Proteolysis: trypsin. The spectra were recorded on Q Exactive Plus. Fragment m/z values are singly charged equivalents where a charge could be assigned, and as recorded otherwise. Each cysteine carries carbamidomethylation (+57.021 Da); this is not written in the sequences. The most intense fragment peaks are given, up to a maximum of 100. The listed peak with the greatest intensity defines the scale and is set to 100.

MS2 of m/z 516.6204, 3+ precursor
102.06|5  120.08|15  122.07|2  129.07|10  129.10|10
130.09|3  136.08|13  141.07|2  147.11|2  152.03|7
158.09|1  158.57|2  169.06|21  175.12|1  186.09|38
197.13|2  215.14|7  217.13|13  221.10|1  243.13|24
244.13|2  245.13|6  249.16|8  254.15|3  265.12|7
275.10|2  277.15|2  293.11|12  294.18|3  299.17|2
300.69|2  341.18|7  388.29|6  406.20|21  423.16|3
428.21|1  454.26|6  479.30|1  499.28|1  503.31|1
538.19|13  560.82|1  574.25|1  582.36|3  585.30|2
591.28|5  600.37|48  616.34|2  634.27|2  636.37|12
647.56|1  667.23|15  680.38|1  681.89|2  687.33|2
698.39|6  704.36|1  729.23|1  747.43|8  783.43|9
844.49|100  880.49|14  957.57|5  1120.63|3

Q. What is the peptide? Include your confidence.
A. GQIEYIPFPDKLK
Estimated probability: 99%
Other contenders: none in contention

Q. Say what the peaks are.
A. 102.06 (E immonium) | 120.08 (F immonium) | 129.10 (y1-H2O) | 130.09 (y1-NH3) | 136.08 (Y immonium) | 147.11 (y1) | 158.09 (a2) | 169.06 (b2-NH3) | 186.09 (b2) | 215.14 (IE-CO internal) | 217.13 (PF-CO internal) | 243.13 (IE internal) | 245.13 (PF internal) | 249.16 (YI-CO internal) | 265.12 (EY-CO internal) | 275.10 (EY-H2O internal) | 277.15 (YI internal) | 293.11 (EY internal) | 299.17 (b3) | 300.69 (y5^2) | 341.18 (PDK internal) | 388.29 (y3) | 406.20 (IEY internal) | 428.21 (b4) | 454.26 (PDKL internal) | 479.30 (y8^2) | 503.31 (y4) | 560.82 (y9^2) | 574.25 (b5-NH3) | 582.36 (y5-H2O) | 585.30 (PFPDK internal) | 591.28 (b5) | 600.37 (y5) | 616.34 (y10-H2O^2) | 681.89 (y11^2) | 687.33 (b6-NH3) | 698.39 (PFPDKL internal) | 704.36 (b6) | 747.43 (y6) | 844.49 (y7) | 957.57 (y8) | 1120.63 (y9)

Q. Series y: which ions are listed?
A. y1, y3, y4, y5, y6, y7, y8, y9 and y11.